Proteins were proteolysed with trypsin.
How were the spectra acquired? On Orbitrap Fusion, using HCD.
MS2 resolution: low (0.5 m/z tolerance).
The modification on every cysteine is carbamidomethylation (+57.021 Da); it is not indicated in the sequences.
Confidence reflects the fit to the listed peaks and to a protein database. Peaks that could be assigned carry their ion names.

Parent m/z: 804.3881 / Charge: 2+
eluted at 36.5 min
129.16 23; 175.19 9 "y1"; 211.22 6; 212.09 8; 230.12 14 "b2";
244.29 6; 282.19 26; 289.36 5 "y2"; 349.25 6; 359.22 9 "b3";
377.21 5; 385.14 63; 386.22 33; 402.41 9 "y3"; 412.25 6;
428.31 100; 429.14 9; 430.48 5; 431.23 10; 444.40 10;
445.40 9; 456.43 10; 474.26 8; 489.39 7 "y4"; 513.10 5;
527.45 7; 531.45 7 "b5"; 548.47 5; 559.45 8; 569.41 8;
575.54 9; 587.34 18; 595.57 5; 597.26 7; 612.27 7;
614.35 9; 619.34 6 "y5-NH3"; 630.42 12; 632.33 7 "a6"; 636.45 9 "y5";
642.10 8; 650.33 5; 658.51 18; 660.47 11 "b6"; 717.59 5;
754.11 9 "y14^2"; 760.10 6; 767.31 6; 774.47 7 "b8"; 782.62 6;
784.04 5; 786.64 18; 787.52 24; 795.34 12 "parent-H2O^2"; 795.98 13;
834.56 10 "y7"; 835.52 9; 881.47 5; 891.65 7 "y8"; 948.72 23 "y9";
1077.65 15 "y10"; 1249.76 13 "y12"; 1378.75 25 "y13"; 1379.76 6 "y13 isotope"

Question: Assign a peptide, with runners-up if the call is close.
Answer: TKEGDEGGPTFSLNR
Certainty: firm, 99%

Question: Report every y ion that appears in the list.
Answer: y1, y2, y3, y4, y5, y7, y8, y9, y10, y12, y13 and y14.

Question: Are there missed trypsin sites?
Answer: Cleavage was missed after K2, for a total of 1.

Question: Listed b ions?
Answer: b2, b3, b5, b6 and b8.

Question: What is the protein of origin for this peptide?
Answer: Exodeoxyribonuclease V (TK0001_5661, A0A2N9AY23), residues 89 to 103 (other genes whose proteins hold it: 1).